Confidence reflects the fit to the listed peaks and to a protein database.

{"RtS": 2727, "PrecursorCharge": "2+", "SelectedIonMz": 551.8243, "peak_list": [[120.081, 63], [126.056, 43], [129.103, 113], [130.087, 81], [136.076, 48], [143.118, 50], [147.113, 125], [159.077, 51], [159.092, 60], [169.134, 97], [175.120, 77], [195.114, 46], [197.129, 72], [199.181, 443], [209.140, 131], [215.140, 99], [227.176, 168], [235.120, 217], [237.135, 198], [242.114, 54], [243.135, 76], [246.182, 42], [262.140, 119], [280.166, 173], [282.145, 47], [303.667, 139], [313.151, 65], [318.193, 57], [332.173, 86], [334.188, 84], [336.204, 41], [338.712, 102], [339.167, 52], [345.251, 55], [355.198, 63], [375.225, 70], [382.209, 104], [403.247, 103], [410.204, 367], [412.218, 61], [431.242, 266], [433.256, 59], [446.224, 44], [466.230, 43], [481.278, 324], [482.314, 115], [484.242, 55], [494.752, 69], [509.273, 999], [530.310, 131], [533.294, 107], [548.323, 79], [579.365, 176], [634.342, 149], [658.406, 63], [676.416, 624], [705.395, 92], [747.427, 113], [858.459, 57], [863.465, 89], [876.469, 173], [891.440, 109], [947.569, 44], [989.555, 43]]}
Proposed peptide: LLELTGTIDK
How sure: 0.99
PTMs: none | Elemental formula: C49H87N11O17 | Precursor mass error: +5.4 ppm | Intensity explained: 22% | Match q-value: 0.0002 | Protein match: Translation factor GUF1, mitochondrial (GUF1, Q8N442) | Protein positions: 88-97 | Taxon: Homo sapiens | Residues the ladder does not order: G6-T7
Ion assignments:
y1-H2O+ 129.10
y1-NH3+ 130.09
y1+ 147.11
a2+ 199.18
b2+ 227.18
y2+ 262.14
y3+ 375.23
y5+ 533.29
y6+ 634.34
y7+ 747.43
y8-H2O+ 858.46
y8+ 876.47
y9+ 989.56

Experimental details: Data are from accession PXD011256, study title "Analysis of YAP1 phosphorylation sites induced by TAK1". The analysed material came from Homo sapiens. Proteolysis was carried out with trypsin. Measured on LTQ Orbitrap Elite (HCD).